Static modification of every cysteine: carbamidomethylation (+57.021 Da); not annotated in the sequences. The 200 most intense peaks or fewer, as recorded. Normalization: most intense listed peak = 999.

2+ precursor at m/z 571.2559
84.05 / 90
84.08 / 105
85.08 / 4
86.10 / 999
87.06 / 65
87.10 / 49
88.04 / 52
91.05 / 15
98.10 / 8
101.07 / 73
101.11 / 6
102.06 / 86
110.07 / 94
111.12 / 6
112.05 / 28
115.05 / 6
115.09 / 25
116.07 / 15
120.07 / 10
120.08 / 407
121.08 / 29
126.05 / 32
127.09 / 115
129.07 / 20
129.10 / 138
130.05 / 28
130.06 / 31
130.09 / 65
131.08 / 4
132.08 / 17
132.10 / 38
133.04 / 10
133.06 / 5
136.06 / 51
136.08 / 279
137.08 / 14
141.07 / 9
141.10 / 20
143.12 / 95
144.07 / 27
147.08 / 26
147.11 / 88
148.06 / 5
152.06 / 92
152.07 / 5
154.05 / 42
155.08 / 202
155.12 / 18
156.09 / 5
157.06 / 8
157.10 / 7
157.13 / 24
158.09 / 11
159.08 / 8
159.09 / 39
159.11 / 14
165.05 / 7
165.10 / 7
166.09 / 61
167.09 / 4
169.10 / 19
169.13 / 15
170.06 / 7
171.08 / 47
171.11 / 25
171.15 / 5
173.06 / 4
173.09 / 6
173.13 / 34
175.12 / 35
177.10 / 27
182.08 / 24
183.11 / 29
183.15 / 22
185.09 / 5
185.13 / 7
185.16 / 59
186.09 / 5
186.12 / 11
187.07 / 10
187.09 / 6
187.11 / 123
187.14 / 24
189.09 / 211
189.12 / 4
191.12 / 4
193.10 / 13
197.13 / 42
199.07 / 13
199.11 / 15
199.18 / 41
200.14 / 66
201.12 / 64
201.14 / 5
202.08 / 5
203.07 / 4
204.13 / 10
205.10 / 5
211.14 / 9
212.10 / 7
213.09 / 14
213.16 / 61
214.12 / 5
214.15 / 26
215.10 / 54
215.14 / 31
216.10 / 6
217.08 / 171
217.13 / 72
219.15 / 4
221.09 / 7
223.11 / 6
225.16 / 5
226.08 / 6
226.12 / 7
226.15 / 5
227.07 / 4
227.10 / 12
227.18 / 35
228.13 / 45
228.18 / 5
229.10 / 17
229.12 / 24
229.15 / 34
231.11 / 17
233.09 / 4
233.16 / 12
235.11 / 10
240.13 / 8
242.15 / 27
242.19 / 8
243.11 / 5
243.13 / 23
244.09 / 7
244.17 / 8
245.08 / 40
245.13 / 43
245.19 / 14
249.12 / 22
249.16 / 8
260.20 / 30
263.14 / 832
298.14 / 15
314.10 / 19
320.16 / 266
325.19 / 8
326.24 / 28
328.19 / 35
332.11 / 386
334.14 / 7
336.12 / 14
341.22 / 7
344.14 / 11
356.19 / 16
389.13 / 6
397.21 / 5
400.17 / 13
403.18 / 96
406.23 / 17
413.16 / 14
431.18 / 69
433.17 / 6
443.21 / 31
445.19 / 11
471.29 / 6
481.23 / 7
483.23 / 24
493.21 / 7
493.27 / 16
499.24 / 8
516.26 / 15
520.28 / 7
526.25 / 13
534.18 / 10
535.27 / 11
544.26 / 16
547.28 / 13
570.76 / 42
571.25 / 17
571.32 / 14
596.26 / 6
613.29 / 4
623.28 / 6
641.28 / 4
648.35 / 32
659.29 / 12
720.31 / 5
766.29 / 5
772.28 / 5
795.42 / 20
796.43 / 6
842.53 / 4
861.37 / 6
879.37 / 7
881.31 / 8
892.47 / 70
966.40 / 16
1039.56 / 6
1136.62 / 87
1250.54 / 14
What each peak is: y1 +F at 166.09, y2 +P at 263.14, y3 +G at 320.16, y4 +Y at 483.23, b2 +SE at 217.08, b3 +D at 332.11, b4 +V at 431.18, b5 +L at 544.26, b6 +D at 659.29, b8 +YG at 879.37, y2-H2O at 245.13, b2-H2O at 199.07, b3-H2O at 314.10, b4-H2O at 413.16, b5-H2O at 526.25, b6-H2O at 641.28, a2 at 189.09, a4 at 403.18, a5 at 516.26, int. GP-CO at 127.09, int. GP at 155.08, int. VL-CO at 185.16, int. DV-CO at 187.11, int. YG-CO at 193.10, int. LD-CO at 201.12, int. VL at 213.16, int. DV at 215.10, int. YG at 221.09, int. ED-H2O at 227.07, int. LD at 229.12, int. ED at 245.08, int. DVL at 328.19, int. DYG at 336.12, int. EDV at 344.14, int. DYGP at 433.17, int. DVLD at 443.21, immonium E-H2O at 84.05, immonium L/I at 86.10, immonium D at 88.04, immonium E at 102.06, immonium F at 120.08, immonium Y at 136.08, immonium L/I iso1 at 87.10, immonium F iso1 at 121.08, immonium Y iso1 at 137.08, int. GP iso1 at 156.09, y1 iso1 at 167.09
Sequence: SEDVLDYGPF
Reliability: high, 99%
Chemical formula: C52H72N10O19 | Precursor error: -0.2 ppm | Explained intensity: 62% | Cleavages seen: 8 of 9 | Order not shown by the fragments: S1-E2

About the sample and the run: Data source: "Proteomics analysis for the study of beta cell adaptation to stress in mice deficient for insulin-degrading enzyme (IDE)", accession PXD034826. Organism of origin: Mus musculus. Sample details: strain: NOD; material: pancreatic islets. Protease used: trypsin. The mass spectrometer was timsTOF. Multiply charged fragments may be listed at their singly charged m/z, since the data were charge-deconvoluted.